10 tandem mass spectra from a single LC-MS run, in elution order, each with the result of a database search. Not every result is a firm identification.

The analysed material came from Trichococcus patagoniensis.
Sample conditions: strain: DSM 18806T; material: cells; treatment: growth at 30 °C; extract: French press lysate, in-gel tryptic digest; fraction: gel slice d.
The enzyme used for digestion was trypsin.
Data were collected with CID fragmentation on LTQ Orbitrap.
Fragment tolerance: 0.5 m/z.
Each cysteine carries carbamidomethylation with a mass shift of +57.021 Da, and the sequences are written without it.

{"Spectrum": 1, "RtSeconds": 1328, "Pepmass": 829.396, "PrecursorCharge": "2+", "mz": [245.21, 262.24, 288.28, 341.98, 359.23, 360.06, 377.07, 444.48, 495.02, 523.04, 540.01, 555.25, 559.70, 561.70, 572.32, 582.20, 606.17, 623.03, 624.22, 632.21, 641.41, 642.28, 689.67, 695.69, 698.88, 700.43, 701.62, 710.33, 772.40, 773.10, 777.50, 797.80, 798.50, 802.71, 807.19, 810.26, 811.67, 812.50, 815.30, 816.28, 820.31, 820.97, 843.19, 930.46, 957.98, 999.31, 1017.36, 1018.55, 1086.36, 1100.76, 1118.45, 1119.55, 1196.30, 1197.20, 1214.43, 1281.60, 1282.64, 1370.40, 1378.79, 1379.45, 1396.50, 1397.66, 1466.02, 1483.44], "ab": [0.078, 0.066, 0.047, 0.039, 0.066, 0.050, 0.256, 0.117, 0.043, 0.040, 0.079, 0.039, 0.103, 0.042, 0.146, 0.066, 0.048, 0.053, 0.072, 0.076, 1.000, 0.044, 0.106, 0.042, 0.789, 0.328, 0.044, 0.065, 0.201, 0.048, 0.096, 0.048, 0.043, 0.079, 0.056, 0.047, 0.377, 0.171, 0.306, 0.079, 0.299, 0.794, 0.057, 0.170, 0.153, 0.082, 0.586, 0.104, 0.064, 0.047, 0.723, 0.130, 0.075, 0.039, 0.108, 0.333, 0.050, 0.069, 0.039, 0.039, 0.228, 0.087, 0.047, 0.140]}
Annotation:
- 288.28: y2+
- 444.48: y4+
- 572.32: y5+
- 700.43: y6+
- 815.30: y7+
- 930.46: y8+
- 1017.36: y9+
- 1118.45: y10+
- 559.70: y10++
- 1281.60: y11+
- 1396.50: y12+
- 698.88: y12++
- 772.40: y13++
- 262.24: b2+
- 377.07: b3+
- 540.01: b4+
- 843.19: b7+
- 1086.36: b9+
- 1214.43: b10+
- 1370.40: b12+
- 1483.44: b13+
- 555.25: y5-NH3+
- 798.50: y7-NH3+
- 999.31: y9-H2O+
- 1379.45: y12-NH3+
- 689.67: y12-H2O++
- 245.21: b2-NH3+
- 359.23: b3-H2O+
- 523.04: b4-NH3+
- 623.03: b5-H2O+
- 624.22: b5-NH3+
- 710.33: b6-H2O+
- 1196.30: b10-H2O+
- 641.41: y11++ or b5+
- 820.31: prec-H2O++
- 701.62: y6+ 13C
- 816.28: y7+ 13C
- 1018.55: y9+ 13C
- 1119.55: y10+ 13C
- 1197.20: b10-H2O+ 13C
- 1282.64: y11+ 13C
- 1397.66: y12+ 13C
Peptide candidates:
#1 NFDYTSDDKQGVIR - confident
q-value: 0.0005
Measured neutral mass: 1656.777 Da

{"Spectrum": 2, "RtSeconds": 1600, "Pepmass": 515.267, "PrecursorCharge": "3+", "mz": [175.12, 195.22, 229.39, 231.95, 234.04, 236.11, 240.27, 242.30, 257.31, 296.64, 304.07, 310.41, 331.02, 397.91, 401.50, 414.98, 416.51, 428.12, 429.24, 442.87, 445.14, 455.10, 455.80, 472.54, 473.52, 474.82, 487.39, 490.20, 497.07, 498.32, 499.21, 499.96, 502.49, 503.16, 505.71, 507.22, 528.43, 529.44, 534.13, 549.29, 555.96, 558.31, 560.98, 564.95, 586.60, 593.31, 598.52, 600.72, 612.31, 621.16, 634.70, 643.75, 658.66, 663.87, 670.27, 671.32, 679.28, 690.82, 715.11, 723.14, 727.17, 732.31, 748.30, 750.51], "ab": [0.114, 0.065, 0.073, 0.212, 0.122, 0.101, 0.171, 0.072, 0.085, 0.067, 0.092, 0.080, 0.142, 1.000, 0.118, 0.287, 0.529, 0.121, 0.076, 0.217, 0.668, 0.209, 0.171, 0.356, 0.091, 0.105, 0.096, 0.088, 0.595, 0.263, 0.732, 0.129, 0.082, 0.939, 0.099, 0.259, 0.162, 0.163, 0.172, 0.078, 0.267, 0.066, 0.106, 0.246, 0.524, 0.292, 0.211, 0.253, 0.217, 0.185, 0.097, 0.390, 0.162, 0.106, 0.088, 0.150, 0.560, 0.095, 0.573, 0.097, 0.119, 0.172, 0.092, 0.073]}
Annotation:
- 175.12: y1+
- 416.51: y4+
- 529.44: y5+
- 397.91: y8++
- 593.31: y11++
- 643.75: y12++
- 472.54: y13+++
- 750.51: b6+
- 564.95: b10++
- 732.31: b6-H2O+
- 499.21: b9-H2O++
Peptide candidates:
#1 EKTEFDAGHILGAR - confident
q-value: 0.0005
Measured neutral mass: 1542.779 Da

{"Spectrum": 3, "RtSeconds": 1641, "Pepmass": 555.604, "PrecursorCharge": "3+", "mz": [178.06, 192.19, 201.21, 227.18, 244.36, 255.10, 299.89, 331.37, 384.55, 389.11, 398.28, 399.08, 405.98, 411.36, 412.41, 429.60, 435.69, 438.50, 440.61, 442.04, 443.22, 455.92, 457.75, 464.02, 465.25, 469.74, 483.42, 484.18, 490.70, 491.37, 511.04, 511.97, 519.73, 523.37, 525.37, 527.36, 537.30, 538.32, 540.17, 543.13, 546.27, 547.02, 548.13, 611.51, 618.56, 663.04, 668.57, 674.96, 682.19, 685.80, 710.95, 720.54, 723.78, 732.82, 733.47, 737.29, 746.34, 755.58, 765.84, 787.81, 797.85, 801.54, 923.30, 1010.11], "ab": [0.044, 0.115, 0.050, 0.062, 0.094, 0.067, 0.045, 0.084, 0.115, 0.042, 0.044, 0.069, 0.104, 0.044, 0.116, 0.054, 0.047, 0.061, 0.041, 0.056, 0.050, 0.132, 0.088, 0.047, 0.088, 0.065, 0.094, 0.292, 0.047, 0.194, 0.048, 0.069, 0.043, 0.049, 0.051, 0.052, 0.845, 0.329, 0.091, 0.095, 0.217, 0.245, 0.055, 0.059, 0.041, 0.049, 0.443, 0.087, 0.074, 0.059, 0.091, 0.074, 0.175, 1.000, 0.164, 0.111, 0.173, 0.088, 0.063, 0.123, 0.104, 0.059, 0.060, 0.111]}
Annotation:
- 490.70: y8++
- 668.57: y11++
- 732.82: y12++
- 797.85: y13++
- 201.21: b2+
- 746.34: b13++
Peptide candidates:
#1 AEEIEIMDAQTMKR - confident
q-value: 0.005
Measured neutral mass: 1663.790 Da

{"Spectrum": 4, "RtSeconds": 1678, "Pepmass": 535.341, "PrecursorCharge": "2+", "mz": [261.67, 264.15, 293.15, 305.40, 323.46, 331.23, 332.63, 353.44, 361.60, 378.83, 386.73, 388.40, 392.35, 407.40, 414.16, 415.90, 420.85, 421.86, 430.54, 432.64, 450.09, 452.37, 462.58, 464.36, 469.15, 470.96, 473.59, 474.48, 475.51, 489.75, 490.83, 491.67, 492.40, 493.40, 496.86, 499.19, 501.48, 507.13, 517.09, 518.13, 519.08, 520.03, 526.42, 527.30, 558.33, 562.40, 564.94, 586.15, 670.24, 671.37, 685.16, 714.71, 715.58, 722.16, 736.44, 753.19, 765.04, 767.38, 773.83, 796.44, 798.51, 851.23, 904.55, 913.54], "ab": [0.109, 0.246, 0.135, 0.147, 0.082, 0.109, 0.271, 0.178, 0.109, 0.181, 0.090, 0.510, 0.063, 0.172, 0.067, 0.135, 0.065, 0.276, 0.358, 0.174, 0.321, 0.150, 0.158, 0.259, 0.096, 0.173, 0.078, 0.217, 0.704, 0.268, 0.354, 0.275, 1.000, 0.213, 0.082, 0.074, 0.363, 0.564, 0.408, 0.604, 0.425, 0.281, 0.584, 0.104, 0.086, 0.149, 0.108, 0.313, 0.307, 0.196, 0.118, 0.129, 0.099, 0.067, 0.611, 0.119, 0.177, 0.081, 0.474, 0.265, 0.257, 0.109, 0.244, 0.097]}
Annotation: no assignments
Peptide candidates: no reliable match
Measured neutral mass: 1068.667 Da

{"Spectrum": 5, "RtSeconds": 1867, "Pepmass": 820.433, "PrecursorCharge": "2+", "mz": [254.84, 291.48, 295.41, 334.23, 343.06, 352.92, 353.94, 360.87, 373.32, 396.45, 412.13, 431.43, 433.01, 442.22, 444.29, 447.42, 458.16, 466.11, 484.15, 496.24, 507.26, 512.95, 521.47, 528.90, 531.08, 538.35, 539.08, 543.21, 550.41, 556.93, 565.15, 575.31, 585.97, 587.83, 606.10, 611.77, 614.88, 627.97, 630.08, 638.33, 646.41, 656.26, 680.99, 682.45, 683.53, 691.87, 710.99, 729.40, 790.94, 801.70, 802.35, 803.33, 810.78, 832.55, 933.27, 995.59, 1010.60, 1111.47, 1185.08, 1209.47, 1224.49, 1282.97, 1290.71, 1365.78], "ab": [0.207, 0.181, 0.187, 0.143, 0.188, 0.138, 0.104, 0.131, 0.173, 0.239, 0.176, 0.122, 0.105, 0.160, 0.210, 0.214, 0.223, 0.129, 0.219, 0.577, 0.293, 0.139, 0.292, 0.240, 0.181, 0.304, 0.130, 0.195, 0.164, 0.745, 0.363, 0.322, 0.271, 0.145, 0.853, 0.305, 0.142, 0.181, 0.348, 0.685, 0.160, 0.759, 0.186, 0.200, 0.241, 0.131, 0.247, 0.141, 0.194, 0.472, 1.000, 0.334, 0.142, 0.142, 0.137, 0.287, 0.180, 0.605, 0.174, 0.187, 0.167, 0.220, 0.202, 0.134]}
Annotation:
- 1111.47: y10+
- 1224.49: y11+
- 528.90: b5+
- 630.08: b6+
- 933.27: b9+
- 1209.47: b11+
Peptide candidates:
#1 SLNTLTSDTIYVGQK - probable
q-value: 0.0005
Measured neutral mass: 1638.851 Da

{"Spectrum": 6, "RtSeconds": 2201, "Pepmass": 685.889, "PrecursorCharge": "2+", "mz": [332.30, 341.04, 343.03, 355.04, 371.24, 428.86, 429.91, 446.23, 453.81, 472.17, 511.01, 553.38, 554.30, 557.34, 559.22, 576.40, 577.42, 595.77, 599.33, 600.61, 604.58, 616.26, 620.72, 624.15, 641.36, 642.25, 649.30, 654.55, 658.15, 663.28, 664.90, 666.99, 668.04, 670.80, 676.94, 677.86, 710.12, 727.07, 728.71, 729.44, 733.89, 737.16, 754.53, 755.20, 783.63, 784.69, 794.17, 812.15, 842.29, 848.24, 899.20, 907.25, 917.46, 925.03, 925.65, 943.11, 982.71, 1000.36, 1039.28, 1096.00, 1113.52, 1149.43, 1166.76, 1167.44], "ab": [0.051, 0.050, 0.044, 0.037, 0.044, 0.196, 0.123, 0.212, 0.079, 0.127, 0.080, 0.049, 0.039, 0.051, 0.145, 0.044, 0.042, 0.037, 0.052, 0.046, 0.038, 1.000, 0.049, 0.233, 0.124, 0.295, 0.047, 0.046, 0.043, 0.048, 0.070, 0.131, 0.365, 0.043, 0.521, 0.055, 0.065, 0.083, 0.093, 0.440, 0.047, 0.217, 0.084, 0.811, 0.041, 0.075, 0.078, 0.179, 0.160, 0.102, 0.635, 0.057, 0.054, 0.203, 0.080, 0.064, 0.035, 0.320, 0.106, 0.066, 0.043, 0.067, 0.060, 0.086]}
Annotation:
- 446.23: y5+
- 559.22: y6+
- 616.26: y7+
- 729.44: y8+
- 842.29: y9+
- 899.20: y10+
- 1000.36: y11+
- 1113.52: y12+
- 557.34: y12++
- 472.17: b5+
- 642.25: b7+
- 755.20: b8+
- 812.15: b9+
- 1039.28: b11+
- 1167.44: b13+
- 641.36: y14-H2O++
- 511.01: b6-H2O+
- 624.15: b7-H2O+
- 737.16: b8-H2O+
- 794.17: b9-H2O+
- 907.25: b10-H2O+
- 1149.43: b13-H2O+
- 343.03: a4+
- 676.94: prec-H2O++
Peptide candidates:
#1 AGELTGLIGLNGAGK - confident
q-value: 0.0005
Measured neutral mass: 1369.763 Da

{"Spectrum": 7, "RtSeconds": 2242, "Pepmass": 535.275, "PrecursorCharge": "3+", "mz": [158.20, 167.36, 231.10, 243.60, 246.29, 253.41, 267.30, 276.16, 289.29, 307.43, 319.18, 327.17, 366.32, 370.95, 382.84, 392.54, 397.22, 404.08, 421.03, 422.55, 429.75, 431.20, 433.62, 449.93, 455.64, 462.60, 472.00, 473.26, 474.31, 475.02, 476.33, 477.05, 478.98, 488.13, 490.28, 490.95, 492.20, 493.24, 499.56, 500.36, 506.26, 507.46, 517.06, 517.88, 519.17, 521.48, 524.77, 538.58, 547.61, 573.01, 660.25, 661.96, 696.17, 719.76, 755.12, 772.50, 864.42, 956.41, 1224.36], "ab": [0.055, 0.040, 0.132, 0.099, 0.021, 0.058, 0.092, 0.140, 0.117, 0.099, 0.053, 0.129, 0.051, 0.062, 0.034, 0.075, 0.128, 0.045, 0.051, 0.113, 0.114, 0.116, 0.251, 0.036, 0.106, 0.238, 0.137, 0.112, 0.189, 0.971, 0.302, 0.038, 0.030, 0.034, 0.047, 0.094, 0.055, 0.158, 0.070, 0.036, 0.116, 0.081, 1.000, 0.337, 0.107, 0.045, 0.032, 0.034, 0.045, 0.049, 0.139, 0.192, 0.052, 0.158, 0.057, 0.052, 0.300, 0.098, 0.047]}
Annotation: no assignments
Peptide candidates: no reliable match
Measured neutral mass: 1602.803 Da

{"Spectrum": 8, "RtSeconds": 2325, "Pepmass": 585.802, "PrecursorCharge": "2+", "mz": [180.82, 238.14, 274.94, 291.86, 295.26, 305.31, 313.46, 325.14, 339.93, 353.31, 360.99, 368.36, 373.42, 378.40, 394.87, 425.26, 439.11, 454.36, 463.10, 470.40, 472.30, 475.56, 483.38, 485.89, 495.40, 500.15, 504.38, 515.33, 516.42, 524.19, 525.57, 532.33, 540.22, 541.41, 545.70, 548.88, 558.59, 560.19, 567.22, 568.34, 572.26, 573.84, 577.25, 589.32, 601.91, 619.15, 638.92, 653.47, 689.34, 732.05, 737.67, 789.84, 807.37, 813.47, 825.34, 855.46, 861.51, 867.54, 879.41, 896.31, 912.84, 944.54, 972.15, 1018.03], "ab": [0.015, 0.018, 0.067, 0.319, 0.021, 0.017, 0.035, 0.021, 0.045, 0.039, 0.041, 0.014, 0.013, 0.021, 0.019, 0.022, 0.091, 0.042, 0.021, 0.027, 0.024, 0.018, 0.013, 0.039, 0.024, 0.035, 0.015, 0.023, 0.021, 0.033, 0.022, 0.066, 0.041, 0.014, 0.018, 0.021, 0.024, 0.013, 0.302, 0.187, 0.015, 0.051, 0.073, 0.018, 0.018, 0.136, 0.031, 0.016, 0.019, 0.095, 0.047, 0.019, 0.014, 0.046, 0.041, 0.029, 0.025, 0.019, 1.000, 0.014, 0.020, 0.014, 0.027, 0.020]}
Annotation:
- 532.33: y4+
- 619.15: y5+
- 732.05: y6+
- 879.41: y7+
- 291.86: b2+
- 439.11: b3+
- 825.34: b6+
- 524.19: a4+
Peptide candidates:
#1 YQFLSWAQK - confident
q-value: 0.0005
Measured neutral mass: 1169.589 Da

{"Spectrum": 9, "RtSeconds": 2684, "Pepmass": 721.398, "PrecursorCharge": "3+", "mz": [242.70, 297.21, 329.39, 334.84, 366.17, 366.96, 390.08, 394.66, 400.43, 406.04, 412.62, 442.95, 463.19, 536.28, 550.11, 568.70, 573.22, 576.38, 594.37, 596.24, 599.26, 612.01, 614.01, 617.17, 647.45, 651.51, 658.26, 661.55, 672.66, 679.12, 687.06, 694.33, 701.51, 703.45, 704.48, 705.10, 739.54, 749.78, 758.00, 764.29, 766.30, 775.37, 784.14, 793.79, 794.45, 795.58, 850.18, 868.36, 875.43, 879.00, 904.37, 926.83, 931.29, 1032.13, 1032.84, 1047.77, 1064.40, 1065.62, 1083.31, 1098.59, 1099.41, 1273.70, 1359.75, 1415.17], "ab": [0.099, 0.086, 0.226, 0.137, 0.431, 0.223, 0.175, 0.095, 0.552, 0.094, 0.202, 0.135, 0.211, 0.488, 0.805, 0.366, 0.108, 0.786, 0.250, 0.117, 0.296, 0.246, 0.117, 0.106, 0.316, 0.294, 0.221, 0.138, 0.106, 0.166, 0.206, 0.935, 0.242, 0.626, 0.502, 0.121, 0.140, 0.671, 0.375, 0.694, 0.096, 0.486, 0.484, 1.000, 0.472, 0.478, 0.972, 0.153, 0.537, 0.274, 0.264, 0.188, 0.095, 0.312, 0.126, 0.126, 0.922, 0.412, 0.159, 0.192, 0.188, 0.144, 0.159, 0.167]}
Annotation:
- 463.19: y3+
- 576.38: y4+
- 647.45: y5+
- 775.37: y7+
- 1098.59: y10+
- 550.11: y10++
- 875.43: y16++
- 766.30: b7+
- 1064.40: b10+
- 694.33: b13++
- 793.79: b16++
- 749.78: b15-H2O++
Peptide candidates:
#1 EIGIPQQANIPLIGAAIQCR - probable
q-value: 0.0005
Measured neutral mass: 2161.172 Da

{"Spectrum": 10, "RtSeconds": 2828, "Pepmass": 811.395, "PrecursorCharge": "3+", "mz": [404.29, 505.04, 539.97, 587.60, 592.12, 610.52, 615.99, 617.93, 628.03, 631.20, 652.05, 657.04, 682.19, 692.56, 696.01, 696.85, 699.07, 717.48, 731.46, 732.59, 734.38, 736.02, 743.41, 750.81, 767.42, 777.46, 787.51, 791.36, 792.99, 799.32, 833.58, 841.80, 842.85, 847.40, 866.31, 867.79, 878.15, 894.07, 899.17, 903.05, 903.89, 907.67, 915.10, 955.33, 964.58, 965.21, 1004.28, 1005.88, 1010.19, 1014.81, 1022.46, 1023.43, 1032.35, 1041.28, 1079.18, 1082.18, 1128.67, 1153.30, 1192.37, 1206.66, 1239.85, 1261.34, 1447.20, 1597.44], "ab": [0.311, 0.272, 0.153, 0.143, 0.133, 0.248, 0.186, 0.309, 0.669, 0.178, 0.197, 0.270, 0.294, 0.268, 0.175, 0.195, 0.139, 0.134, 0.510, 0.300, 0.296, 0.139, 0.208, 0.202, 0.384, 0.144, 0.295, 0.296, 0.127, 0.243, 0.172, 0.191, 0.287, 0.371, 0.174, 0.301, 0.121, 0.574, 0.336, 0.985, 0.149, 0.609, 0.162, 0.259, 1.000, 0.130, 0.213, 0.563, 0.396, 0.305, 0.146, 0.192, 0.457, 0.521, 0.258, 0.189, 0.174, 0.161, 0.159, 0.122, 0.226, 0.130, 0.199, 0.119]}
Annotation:
- 505.04: y5+
- 617.93: y6+
- 731.46: y7+
- 878.15: y8+
- 965.21: y9+
- 1022.46: y10+
- 1153.30: y11+
- 867.79: y17++
- 1010.19: y20++
- 628.03: b6+
- 699.07: b7+
- 1192.37: b12+
- 734.38: b15++
- 777.46: b16++
- 907.67: b18++
- 964.58: b19++
- 1014.81: b20++
- 1079.18: b22++
- 1004.28: y10-H2O+
- 682.19: b7-NH3+
- 587.60: b12-H2O++
- 1261.34: b13-H2O+
- 631.20: b13-H2O++
- 696.85: b14-H2O++
- 955.33: b19-H2O++
- 1005.88: b20-H2O++
- 1041.28: b21-H2O++
- 903.05: b9+ or y18++
- 732.59: y7+ 13C
Peptide candidates:
#1 ADVQTIAM[Oxidation]GM[Oxidation]AASMGSFLLTAGEK - likely
#2 ADVQTIAMGM[Oxidation]AASM[Oxidation]GSFLLTAGEK - unlikely
The peaks do not settle the modification site.
Measured neutral mass: 2431.163 Da